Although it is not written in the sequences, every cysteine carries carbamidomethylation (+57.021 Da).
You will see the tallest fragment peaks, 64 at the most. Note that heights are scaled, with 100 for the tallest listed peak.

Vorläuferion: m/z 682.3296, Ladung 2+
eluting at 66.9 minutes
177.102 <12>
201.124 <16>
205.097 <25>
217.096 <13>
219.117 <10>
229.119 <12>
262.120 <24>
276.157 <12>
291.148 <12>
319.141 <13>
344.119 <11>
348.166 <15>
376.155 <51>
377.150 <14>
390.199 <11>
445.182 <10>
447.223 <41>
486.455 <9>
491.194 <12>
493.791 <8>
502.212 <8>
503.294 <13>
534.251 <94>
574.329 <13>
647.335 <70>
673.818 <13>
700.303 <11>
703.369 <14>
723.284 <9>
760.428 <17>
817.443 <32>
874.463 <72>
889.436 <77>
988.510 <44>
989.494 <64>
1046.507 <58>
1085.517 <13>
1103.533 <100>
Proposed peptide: DLM[+15.9949]VGEEASQLR, firm
PTMs: oxidation on M3 | Precursor mass error: -0.2 ppm | Cleavages seen: 6 of 11 | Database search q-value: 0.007 | Observed mass: 1362.645 Da
Ions assigned:
201.124	a2
229.119	b2
376.155	b3
503.294	y4
574.329	y5
673.818	precursor-NH3^2+
703.369	y6
889.436	y8
988.510	y9

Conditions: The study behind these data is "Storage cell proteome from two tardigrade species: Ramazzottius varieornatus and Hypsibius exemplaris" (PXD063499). The study covers Ramazzottius varieornatus and Hypsibius exemplaris. The sample: material: storage cells; treatment: starved 48 h. Digestion of the proteins employed trypsin. The spectra come from Orbitrap Exploris 480, and fragmentation was by HCD.